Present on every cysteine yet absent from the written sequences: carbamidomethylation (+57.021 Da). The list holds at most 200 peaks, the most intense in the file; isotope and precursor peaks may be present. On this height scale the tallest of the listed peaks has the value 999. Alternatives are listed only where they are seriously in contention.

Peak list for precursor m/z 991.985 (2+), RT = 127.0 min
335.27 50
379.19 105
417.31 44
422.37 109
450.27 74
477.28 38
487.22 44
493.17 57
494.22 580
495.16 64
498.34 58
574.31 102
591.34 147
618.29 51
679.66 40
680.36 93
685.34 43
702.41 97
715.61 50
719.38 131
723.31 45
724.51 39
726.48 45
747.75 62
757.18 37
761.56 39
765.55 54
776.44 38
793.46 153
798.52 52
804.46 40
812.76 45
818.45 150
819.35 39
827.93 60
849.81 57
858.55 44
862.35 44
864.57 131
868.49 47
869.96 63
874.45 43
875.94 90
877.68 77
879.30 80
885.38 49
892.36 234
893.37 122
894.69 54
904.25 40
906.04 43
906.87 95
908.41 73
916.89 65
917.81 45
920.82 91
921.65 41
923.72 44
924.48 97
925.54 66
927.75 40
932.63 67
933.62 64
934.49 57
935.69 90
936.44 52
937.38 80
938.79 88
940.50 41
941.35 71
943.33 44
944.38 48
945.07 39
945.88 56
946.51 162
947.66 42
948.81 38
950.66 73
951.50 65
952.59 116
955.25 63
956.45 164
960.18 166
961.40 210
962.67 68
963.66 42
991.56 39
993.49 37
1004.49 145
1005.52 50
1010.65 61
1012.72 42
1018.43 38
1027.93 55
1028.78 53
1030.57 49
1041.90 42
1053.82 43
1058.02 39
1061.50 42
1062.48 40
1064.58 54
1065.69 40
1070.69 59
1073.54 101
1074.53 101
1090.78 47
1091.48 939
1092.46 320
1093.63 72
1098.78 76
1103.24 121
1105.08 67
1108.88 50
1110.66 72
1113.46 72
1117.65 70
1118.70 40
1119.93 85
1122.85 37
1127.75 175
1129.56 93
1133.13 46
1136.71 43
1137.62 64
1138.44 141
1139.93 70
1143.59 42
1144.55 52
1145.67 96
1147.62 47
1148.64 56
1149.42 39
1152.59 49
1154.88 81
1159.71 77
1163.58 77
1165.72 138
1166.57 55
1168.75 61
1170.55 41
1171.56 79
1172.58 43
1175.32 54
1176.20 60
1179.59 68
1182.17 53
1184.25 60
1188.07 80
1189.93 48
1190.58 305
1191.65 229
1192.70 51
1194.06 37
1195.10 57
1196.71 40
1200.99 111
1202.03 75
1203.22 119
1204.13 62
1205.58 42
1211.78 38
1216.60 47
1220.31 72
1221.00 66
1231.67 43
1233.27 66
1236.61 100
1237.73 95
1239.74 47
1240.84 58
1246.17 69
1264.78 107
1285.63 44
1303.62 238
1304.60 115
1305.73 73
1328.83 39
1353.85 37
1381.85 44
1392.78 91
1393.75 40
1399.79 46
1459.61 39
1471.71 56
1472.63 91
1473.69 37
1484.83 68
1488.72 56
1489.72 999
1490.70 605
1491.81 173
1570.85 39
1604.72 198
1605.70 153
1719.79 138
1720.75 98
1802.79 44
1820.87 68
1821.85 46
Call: TR(+6.02)DDWLVSWVQSYCR(+6.02)
Posterior probability: 0.99
Competing matches: none in contention
Modified residues: a heavy SILAC label on R2 and a heavy SILAC label on R15
Monoisotopic mass: 1981.9507 Da
Bond coverage: 11 of 14
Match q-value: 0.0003
Species: Homo sapiens
Neutral mass: 1981.955 Da
Order not fixed by the main ion series: T1-R2, S12-C14
Peak labels:
1489.72  y(11)
1091.48  y(8)
1490.70  y(11) isotope
494.22  b(4)
1092.46  y(8) isotope
1190.58  y(9)
1303.62  y(10)
892.36  b(7)
1191.65  y(9) isotope
961.40  b(8)-H2O
1604.72  y(12)
793.46  b(6)
1605.70  y(12) isotope
818.45  y(6)
591.34  y(4)
1004.49  y(7)
1165.72  b(9)
1719.79  y(13)
719.38  y(5)
893.37  b(7) isotope
1304.60  y(10) isotope
1264.78  b(10)
379.19  b(3)
574.31  y(4)-NH3 or b(9)-H2O 2+
1073.54  y(8)-H2O
1236.61  a(10)
1720.75  y(13) isotope
680.36  b(5)
1392.78  b(11)
495.16  b(4) isotope
1148.64  b(9)-NH3
1471.71  y(11)-H2O
1166.57  b(9) isotope
1005.52  y(7) isotope
1147.62  b(9)-H2O
1285.63  y(10)-H2O
487.22  y(3)-NH3
1802.79  b(14)
874.45  b(7)-H2O
1393.75  b(11) isotope
819.35  y(6) isotope
477.28  b(4)-NH3
776.44  b(6)-NH3

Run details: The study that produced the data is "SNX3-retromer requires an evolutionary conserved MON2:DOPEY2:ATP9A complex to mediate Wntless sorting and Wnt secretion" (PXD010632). organism=Homo sapiens. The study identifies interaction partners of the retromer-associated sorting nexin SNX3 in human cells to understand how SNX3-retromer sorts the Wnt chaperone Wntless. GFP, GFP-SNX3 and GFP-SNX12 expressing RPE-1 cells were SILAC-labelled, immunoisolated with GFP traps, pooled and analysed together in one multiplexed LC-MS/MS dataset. Experimental condition: strain: RPE-1; material: cell lysate; extract: GFP nanotrap immunoprecipitation; silac channels: GFP (light), GFP-SNX3 (medium), GFP-SNX12 (heavy). Digestion of the proteins employed trypsin. MS2 spectra: CID, acquired on LTQ Orbitrap Velos. Low-resolution MS/MS; allow 0.5 m/z on fragment masses.